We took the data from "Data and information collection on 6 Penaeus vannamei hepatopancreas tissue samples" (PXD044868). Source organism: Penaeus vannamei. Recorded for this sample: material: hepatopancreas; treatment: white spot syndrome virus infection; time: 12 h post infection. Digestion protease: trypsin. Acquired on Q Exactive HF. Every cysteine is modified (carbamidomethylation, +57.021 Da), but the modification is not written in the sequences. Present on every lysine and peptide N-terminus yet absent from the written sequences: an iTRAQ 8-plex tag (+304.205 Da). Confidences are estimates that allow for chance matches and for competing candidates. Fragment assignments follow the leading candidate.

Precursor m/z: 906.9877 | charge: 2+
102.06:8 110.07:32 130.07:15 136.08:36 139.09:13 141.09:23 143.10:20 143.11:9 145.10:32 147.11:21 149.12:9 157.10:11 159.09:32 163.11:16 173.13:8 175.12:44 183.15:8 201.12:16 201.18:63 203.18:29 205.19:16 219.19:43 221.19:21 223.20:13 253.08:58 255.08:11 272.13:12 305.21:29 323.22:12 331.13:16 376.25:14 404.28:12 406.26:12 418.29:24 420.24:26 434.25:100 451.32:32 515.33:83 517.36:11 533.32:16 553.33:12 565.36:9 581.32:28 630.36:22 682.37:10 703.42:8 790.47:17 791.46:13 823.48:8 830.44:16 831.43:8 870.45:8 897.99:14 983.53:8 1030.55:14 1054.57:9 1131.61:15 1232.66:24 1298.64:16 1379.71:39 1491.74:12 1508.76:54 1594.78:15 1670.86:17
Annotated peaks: [(175.12, "y1"), (515.33, "y4"), (630.36, "y5"), (830.44, "y7"), (1030.55, "y9"), (1131.61, "y10"), (1232.66, "y11"), (1379.71, "y12"), (434.25, "b1"), (581.32, "b2"), (682.37, "b3"), (870.45, "b5"), (983.53, "b6"), (1054.57, "b7"), (1298.64, "b9"), (272.13, "y2-NH3"), (406.26, "a1"), (553.33, "a2"), (897.99, "precursor-H2O 2+"), (102.06, "immonium E")]
ID: EFTTSLAEDLLNR [99%]
Modified residues: only the fixed ones
Chemical formula: C72[13C]7H129N20[15N]O27
Theoretical neutral mass: 1811.9572 Da
Share of listed intensity explained: 35%
Bond coverage: 10 of 12
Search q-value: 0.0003
Protein match: [histone H3]-trimethyl-L-lysine(27) demethylase (C7M84_002045, A0A3R7PWE8)
Residues: 112-124
Measured neutral mass: 1811.961 Da
Order taken from the database: L10-N12